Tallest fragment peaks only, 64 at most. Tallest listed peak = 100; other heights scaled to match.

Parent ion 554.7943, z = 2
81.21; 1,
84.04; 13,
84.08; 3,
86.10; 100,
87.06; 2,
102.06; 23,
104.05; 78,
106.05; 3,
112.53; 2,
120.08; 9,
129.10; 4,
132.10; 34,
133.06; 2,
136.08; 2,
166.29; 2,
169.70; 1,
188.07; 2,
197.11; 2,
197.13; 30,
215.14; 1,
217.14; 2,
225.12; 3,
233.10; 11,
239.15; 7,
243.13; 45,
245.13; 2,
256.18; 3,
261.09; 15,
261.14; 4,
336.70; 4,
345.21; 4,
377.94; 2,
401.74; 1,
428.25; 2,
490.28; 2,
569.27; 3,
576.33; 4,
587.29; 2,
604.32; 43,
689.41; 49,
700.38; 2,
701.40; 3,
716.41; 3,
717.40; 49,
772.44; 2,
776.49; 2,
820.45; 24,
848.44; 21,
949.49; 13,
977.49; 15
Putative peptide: VRFSNIMEI
Conf.: confident
Not ruled out: -
PTMs: none | Elemental formula: C49H81N13O14S | Theoretical neutral mass: 1107.5747 Da | Bonds covered: 6 of 8 | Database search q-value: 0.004 | Source protein: Solute carrier family 35 member F5 (SLC35F5, Q8WV83) | Location: 194-202 | Taxon: Homo sapiens | Observed mass: 1107.574 Da
What each peak is: 86.10 (L/I immonium), 104.05 (M immonium), 689.41 (a6), 717.40 (b6), 243.13 (y2-H2O), 604.32 (b5), 132.10 (y1), 820.45 (a7), 102.06 (E immonium), 848.44 (b7), 977.49 (b8), 261.09 (int. ME), 84.04 (E-H2O immonium), 949.49 (a8), 233.10 (int. ME-CO), 120.08 (F immonium), 239.15 (b2-NH3), 261.14 (y2), 576.33 (a5), 256.18 (b2), 700.38 (b6-NH3), 490.28 (b4), 217.14 (int. IM-CO), 587.29 (b5-NH3), 245.13 (int. IM), 87.06 (N immonium)

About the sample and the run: The sample analysed here came from Homo sapiens. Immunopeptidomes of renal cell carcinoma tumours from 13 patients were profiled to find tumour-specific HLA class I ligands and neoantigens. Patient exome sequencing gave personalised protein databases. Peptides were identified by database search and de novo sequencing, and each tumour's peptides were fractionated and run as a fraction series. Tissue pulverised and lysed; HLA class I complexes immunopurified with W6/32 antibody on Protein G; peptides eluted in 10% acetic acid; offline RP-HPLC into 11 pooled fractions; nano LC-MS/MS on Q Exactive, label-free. Sample conditions: material: kidney tumour tissue; clinical group: renal cell carcinoma; extract: HLA class I immunopeptides (W6/32 immunoprecipitation); fraction: 7. No protease was added before measurement. Recorded on Q Exactive HF.